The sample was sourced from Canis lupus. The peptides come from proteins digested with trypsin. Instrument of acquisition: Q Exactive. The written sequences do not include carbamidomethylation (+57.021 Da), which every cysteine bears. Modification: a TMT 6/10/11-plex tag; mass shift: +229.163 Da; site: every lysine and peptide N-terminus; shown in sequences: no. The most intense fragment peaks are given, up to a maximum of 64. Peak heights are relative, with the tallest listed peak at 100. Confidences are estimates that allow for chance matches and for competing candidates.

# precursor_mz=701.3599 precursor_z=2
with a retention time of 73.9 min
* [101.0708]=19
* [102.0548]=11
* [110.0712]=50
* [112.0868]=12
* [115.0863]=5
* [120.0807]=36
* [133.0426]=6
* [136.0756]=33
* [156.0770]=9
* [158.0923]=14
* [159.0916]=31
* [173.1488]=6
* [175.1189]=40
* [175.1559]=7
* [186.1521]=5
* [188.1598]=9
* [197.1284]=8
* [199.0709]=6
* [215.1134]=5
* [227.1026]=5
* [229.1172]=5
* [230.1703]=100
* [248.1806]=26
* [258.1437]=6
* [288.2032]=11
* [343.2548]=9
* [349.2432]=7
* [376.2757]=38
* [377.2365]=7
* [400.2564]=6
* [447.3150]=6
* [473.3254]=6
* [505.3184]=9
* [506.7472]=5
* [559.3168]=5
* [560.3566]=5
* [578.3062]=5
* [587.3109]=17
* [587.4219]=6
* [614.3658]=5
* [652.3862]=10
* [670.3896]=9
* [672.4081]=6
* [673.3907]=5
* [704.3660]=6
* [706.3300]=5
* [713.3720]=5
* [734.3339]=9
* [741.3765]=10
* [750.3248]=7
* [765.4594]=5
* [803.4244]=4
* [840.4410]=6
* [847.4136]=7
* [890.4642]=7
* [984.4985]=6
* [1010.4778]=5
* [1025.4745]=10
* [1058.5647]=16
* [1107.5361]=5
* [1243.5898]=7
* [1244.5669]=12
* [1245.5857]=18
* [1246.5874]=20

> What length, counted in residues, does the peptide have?
11 amino acid residues.

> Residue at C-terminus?
Arginine, written R.

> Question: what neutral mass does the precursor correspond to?
Multiplying (m/z − 1.00728) by 2 gives a neutral mass of 1400.705 Da.

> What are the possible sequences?
FGSGYVSGWGR (secure, 99%)

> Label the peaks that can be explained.
ion	m/z
imm. R-NH3	112.0868
imm. F	120.0807
imm. Y	136.0756
y1-NH3	158.0923
imm. W	159.0916
y1	175.1189
y2-NH3	215.1134
cleaved tag	230.1703
a1	349.2432
b1	377.2365
b4	578.3062
b5	741.3765
b6	840.4410
b8	984.4985
y10	1025.4745

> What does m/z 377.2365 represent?
The peak at m/z 377.2365 is assigned to b1, which represents the first residue (F), charge 1+.

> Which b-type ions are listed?
b1, b4, b5, b6 and b8.